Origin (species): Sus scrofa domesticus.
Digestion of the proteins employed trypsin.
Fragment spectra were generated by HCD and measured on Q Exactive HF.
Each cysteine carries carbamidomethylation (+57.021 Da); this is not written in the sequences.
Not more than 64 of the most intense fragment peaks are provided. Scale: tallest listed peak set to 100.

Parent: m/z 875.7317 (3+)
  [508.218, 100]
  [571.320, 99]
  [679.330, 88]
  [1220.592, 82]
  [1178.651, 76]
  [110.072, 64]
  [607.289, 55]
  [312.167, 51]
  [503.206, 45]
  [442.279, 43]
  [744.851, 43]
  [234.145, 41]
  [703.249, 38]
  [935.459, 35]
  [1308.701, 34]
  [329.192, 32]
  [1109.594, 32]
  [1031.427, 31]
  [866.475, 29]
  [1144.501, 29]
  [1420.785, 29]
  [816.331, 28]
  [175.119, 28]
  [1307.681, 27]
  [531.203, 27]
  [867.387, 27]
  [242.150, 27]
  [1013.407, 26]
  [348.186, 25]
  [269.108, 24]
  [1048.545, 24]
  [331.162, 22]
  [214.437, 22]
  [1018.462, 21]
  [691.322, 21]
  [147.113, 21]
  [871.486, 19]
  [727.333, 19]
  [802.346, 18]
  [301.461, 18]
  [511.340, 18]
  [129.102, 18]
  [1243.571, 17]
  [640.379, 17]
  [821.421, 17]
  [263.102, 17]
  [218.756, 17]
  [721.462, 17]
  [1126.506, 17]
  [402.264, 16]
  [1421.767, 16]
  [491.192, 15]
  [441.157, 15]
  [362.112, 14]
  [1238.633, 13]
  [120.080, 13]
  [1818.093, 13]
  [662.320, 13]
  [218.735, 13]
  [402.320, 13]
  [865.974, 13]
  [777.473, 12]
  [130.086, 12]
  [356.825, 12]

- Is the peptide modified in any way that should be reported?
  Nope.

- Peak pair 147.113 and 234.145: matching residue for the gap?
  The gap equals 87.032 and corresponds to serine (S), which has a residue mass of 87.032.

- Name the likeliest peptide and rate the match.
  CLSFNPRFDMHGDINTIVCNSK
Estimated confidence: near certain, 99%

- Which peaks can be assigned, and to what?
  147.113 (y1), 234.145 (y2), 348.186 (y3), 607.289 (y5), 821.421 (y7), 935.459 (y8), 1048.545 (y9), 1220.592 (y11), 679.330 (y12²⁺), 744.851 (y13²⁺), 508.218 (b4), 129.102 (y1-H2O), 130.086 (y1-NH3), 331.162 (y3-NH3), 491.192 (y4-NH3), 867.387 (y15-NH3²⁺), 362.112 (int(CNS)), 441.157 (int(DMHG)), 531.203 (int(FDMH)), 110.072 (Imm-H), 120.080 (Imm-F)

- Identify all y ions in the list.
  y1, y2, y3, y5, y7, y8, y9, y11, y12 and y13.

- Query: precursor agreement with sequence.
  Theoretical m/z = 875.7384, thus error = -7.7 ppm.

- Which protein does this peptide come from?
  Galectin (Q7M2S1), residues 6 to 27.

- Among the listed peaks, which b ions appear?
  b4.